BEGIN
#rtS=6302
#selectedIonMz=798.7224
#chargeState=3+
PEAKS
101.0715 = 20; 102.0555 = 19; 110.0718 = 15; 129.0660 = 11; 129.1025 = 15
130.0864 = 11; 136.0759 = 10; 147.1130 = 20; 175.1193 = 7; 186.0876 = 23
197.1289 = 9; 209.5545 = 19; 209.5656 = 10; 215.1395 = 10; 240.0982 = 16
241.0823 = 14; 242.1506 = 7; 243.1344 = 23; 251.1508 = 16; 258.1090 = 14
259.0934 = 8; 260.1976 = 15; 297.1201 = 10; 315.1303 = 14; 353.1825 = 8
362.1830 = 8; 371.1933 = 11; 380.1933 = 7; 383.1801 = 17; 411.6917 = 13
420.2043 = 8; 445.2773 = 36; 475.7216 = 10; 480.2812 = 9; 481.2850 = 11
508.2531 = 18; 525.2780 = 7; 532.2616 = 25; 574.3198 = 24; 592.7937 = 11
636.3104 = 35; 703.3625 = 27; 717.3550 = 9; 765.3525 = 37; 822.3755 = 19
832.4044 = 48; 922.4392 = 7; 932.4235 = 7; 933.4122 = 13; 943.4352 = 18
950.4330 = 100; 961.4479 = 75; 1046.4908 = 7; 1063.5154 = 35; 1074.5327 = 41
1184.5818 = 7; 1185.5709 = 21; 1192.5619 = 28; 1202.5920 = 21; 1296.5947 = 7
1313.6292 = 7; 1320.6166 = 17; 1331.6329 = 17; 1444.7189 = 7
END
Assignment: HLEQQEGQLEQLEEQ(deam)EGQLK 99%
Mods: deamidation on Q15
Formula: C100H160N28O40
Theoretical neutral mass: 2393.1347 Da
Mass error: +4.5 ppm
From protein: Involucrin (IVL, P07476)
Species: Homo sapiens
Measured neutral mass: 2393.145 Da
Fragment assignments: y1 (147.11), y2 (260.20), y4 (445.28), y5 (574.32), y6 (703.36), y7 (832.40), y8 (961.45), y9 (1074.53), y10 (1202.59), y11 (1331.63), y12 (1444.72), b2 (251.15), b3 (380.19), b4 (508.25), b5 (636.31), b6 (765.35), b6++ (383.18), b7 (822.38), b7++ (411.69), b8 (950.43), b8++ (475.72), b9 (1063.52), b9++ (532.26), b10 (1192.56), b11 (1320.62), b12++ (717.36), y1-H2O (129.10), y1-NH3 (130.09), y8-H2O (943.44), y10-H2O (1184.58), y10-NH3 (1185.57), y10-H2O++ (592.79), y11-H2O (1313.63), b3-H2O (362.18), b8-H2O (932.42), b8-NH3 (933.41), b9-NH3 (1046.49), a8 (922.44), internal GQ (186.09), internal LE-CO (215.14), internal EQ-H2O (240.10), internal EE-H2O (241.08), internal QL (242.15), internal LE (243.13), internal EQ (258.11), internal EE (259.09), internal QEG-H2O (297.12), internal QEG (315.13), internal LEQ-H2O (353.18), internal LEQ (371.19), Q immonium (101.07), E immonium (102.06), H immonium (110.07)

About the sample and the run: organism=Homo sapiens. Recorded for this sample: material: stimulated saliva; extract: LysC and trypsin digest; method: nano-LC C18 reversed phase, Q Exactive HF, top12 DDA HCD. Enzyme: trypsin. Precursor fragmentation: HCD.